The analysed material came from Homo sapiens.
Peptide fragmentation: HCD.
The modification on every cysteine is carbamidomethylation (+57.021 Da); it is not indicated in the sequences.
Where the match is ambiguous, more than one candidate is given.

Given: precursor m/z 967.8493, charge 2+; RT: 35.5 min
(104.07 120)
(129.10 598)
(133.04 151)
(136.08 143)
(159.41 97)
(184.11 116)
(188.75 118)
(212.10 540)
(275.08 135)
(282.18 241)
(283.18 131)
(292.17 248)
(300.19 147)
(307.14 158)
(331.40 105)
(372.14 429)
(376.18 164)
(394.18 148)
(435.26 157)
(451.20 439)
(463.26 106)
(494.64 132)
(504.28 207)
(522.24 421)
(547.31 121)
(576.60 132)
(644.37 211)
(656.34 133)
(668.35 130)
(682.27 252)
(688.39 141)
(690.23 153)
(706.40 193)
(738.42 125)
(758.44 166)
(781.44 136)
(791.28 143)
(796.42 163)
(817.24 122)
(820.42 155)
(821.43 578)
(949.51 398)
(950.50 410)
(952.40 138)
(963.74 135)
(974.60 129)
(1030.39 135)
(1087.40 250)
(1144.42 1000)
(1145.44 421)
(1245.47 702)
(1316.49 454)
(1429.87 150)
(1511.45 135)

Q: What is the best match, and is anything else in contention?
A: PNCSCATGGSCTCAGSCK
Conf.: near certain

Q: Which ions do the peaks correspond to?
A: y1-H2O+ 129.10, immonium C(cam) 133.04, a2+ 184.11, b2+ 212.10, y2+ 307.14, b3+ 372.14, y3+ 394.18, y4+ 451.20, y5+ 522.24, y6+ 682.27, b6+ 690.23, b7+ 791.28, y9+ 1030.39, y10+ 1087.40, y11+ 1144.42, y12+ 1245.47, y13+ 1316.49

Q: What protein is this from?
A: Metallothionein-1E (MT1E, P04732), residues 3 to 20.

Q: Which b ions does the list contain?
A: b2, b3, b6 and b7.

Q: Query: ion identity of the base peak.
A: For m/z 1144.42, the assignment is y11+: the last 11 residues (GGSCTCAGSCK), charge 1+.

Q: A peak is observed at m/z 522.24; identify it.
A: Ion: y5+. m/z: 522.24. Corresponds to the last 5 residues (AGSCK), charge 1+.